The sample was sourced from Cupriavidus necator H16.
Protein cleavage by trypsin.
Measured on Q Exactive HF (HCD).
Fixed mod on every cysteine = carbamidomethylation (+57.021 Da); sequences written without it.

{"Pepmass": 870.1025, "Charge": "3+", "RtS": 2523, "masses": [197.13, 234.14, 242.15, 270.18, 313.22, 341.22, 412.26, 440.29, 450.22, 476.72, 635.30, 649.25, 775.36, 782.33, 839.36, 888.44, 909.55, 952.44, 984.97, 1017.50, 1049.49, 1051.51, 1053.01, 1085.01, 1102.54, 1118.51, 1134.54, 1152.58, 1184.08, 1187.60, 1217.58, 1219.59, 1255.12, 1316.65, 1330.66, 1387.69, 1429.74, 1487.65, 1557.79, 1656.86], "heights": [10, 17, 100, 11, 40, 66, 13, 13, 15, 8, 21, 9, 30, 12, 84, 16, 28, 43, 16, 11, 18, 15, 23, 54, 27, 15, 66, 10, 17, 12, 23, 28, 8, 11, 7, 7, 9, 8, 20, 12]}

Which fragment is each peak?
y2 = 234.14, b3 = 242.15, internal AVV = 270.18, a4 = 313.22, b4 = 341.22, b5 = 440.29, y4 = 450.22, y9(2+) = 476.72, y6 = 635.30, internal PDGSYE = 649.25, y8-CH4SO = 775.36, y7 = 782.33, y8 = 839.36, y9-CH4SO = 888.44, b9 = 909.55, y9 = 952.44, y18(2+) = 984.97, y19-CH4SO(2+) = 1017.50, y19(2+) = 1049.49, y10 = 1051.51, y20-CH4SO(2+) = 1053.01, y20(2+) = 1085.01, y21-CH4SO(2+) = 1102.54, y21(2+) = 1134.54, y22(2+) = 1184.08, y23-CH4SO(2+) = 1187.60, y23(2+) = 1219.59, y24(2+) = 1255.12, b15 = 1557.79, b16 = 1656.86

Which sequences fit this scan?
VAAVVAELRPDGSYEVIGM[Oxidation]GQSESK (confident, 99%)

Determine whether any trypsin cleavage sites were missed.
No.